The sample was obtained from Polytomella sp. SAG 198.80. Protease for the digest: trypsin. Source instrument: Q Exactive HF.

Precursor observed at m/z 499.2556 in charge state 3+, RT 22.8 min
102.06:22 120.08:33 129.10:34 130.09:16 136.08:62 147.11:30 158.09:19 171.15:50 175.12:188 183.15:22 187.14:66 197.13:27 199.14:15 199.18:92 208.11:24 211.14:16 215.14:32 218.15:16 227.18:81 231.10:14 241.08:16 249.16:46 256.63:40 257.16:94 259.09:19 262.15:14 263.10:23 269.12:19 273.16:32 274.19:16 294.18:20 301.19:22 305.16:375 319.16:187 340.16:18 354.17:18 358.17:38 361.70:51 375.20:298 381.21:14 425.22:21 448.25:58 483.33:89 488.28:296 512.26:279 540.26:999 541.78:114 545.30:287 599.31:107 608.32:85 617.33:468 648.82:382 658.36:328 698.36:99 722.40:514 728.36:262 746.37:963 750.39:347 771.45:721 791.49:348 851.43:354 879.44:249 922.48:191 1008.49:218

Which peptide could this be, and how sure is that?
YRGYPIEEIAER - very high, 99%

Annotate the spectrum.
Imm-E at 102.06, Imm-Y at 136.08, y1-NH3 at 158.09, y1 at 175.12, internal-PI-CO at 183.15, internal-PI at 211.14, internal-EE-CO at 231.10, internal-EE-H2O at 241.08, internal-EE at 259.09, b5++ at 319.16, y3-NH3 at 358.17, y3 at 375.20, y4 at 488.28, a4 at 512.26, b4 at 540.26, y5 at 617.33, a6 at 722.40, y6-H2O at 728.36, y6 at 746.37, b6 at 750.39, b7 at 879.44, b8 at 1008.49

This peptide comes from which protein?
Citrate synthase (PPAR00522_LOCUS16963, A0A7S0VEM7, Polytomella parva), residues 100 to 111.

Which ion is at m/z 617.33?
The annotation at m/z 617.33 is y5, which stands for the last 5 residues (EIAER), charge 1+.

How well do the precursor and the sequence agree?
The theoretical value, m/z 499.2562, yields a relative error of -1.1 ppm.

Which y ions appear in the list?
y1, y3, y4, y5 and y6.